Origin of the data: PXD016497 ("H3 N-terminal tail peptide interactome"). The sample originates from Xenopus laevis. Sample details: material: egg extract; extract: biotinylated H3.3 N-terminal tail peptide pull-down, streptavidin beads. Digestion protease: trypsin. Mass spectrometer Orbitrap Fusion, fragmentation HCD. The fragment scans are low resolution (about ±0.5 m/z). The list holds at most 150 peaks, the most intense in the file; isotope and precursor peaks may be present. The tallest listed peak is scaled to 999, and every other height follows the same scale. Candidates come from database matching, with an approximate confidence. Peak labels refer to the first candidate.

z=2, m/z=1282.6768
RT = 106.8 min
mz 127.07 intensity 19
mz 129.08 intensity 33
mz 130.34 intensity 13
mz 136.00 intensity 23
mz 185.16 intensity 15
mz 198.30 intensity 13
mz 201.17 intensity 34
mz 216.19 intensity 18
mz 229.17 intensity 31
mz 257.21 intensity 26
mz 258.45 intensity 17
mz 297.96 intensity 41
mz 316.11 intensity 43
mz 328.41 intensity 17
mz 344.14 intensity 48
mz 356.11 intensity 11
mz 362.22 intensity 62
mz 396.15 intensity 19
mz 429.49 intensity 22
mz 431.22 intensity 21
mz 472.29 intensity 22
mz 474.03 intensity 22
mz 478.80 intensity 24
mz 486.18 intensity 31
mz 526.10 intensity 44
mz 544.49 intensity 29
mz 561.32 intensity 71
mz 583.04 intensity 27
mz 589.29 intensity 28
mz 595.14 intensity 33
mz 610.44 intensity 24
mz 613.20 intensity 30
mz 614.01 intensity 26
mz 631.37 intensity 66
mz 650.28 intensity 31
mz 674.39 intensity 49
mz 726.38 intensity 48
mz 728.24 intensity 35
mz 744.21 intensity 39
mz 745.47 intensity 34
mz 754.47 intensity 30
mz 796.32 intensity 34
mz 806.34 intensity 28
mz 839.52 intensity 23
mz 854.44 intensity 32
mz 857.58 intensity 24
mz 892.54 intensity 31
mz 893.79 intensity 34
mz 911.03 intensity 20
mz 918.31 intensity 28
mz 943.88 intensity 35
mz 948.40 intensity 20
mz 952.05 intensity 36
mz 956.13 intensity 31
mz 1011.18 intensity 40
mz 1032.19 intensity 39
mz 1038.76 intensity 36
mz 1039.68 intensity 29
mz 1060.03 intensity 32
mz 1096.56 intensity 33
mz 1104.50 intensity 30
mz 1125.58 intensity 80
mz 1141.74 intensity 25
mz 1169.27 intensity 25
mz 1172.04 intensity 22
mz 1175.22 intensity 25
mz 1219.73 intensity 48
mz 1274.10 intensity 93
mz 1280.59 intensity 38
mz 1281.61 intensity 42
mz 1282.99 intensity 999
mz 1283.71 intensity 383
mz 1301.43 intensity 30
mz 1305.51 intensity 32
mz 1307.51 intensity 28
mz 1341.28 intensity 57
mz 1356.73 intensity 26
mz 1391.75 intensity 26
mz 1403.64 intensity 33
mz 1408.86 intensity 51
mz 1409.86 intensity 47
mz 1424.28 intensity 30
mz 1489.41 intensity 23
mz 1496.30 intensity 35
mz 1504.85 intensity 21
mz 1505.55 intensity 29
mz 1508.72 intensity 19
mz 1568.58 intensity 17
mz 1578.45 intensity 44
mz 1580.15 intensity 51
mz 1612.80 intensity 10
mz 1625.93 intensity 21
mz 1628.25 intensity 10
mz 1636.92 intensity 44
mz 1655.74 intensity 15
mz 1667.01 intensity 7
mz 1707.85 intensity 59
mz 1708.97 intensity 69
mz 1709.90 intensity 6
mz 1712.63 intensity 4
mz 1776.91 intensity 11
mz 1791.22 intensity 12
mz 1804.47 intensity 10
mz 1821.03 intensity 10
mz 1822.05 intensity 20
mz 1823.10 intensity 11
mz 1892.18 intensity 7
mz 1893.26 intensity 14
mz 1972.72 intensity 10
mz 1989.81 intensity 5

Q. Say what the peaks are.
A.
y3 +KSK	362.22
y5 +AQ	561.32
y6 +I	674.39
y11	1280.59
y12 +K	1408.86
y13²⁺ +V	754.47
y14 +E	1636.92
y15 +A	1707.85
y15²⁺	854.44
y16 +I	1821.03
y16²⁺	911.03
y18²⁺ +SI	1011.18
y20²⁺ +LD	1125.58
b2 +SL	201.17
b3 +D	316.11
b6 +LDS	631.37
b8 +II	857.58
y1-H2O	129.08
y2-H2O	216.19
y4-H2O	472.29
y12-NH3	1391.75
b6-H2O	613.20
b7-H2O	726.38
b8-H2O	839.52
imm. Y	136.00
y12+i	1409.86
y15+i	1708.97

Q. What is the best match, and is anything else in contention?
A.
- SLDLDSIIAEVKAQYEDIAQKSK (0.99)

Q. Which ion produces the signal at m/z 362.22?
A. The annotation at m/z 362.22 is y3, which stands for the last 3 residues (KSK), charge 1+.

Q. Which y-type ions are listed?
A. y3, y5, y6, y11, y12, y13, y14, y15, y16, y18 and y20.